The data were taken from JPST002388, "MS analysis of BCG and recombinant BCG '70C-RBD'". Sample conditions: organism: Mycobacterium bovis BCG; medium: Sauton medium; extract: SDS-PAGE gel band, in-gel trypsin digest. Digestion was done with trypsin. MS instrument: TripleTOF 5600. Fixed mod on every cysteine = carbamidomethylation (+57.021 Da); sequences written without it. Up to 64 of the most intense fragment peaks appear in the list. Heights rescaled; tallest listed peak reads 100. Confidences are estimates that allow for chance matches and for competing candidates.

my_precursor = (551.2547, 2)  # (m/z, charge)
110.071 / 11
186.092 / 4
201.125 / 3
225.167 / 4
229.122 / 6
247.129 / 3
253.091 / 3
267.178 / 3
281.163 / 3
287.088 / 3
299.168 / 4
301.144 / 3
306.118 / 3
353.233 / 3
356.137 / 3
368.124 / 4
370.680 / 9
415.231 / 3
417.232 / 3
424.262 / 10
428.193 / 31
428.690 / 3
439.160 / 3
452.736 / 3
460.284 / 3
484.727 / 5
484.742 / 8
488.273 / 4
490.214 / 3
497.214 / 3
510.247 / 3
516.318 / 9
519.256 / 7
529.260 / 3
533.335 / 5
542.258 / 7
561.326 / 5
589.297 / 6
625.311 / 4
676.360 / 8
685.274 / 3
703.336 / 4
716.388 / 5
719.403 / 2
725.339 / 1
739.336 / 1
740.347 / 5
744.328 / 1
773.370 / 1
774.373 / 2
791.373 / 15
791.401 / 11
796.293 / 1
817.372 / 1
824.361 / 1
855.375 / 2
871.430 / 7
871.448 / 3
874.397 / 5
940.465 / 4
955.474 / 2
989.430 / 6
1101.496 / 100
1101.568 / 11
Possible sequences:
1. RLM(+15.99)AHDDLD	95%
PTMs: oxidation on M3; Monoisotopic mass: 1100.4921 Da; Mass error: +2.5 ppm; Explained intensity: 51%; Bonds covered: 5 of 8; Observed mass: 1100.495 Da; Order not fixed by the main ion series: R1-M3, H5-D6
Fragment annotation:
110.071 / 11 [H immonium]
186.092 / 4 [n/a]
201.125 / 3 [n/a]
225.167 / 4 [n/a]
229.122 / 6 [y_2-H2O]
247.129 / 3 [y_2]
253.091 / 3 [n/a]
267.178 / 3 [n/a]
281.163 / 3 [n/a]
287.088 / 3 [n/a]
299.168 / 4 [n/a]
301.144 / 3 [n/a]
306.118 / 3 [n/a]
353.233 / 3 [n/a]
356.137 / 3 [internal-M(+15.99)AH]
368.124 / 4 [n/a]
370.680 / 9 [b_6²⁺]
415.231 / 3 [n/a]
417.232 / 3 [b_3]
424.262 / 10 [n/a]
428.193 / 31 [b_7²⁺]
428.690 / 3 [n/a]
439.160 / 3 [internal-AHDD]
452.736 / 3 [n/a]
460.284 / 3 [n/a]
484.727 / 5 [n/a]
484.742 / 8 [b_8²⁺]
488.273 / 4 [b_4]
490.214 / 3 [n/a]
497.214 / 3 [n/a]
510.247 / 3 [n/a]
516.318 / 9 [n/a]
519.256 / 7 [precursor-CH4SO²⁺]
529.260 / 3 [n/a]
533.335 / 5 [n/a]
542.258 / 7 [precursor-H2O²⁺]
561.326 / 5 [b_5-CH4SO]
589.297 / 6 [n/a]
625.311 / 4 [n/a]
676.360 / 8 [n/a]
685.274 / 3 [y_6]
703.336 / 4 [n/a]
716.388 / 5 [n/a]
719.403 / 2 [n/a]
725.339 / 1 [n/a]
739.336 / 1 [n/a]
740.347 / 5 [b_6]
744.328 / 1 [n/a]
773.370 / 1 [n/a]
774.373 / 2 [n/a]
791.373 / 15 [n/a]
791.401 / 11 [n/a]
796.293 / 1 [n/a]
817.372 / 1 [n/a]
824.361 / 1 [n/a]
855.375 / 2 [b_7]
871.430 / 7 [n/a]
871.448 / 3 [n/a]
874.397 / 5 [n/a]
940.465 / 4 [n/a]
955.474 / 2 [n/a]
989.430 / 6 [n/a]
1101.496 / 100 [precursor]
1101.568 / 11 [n/a]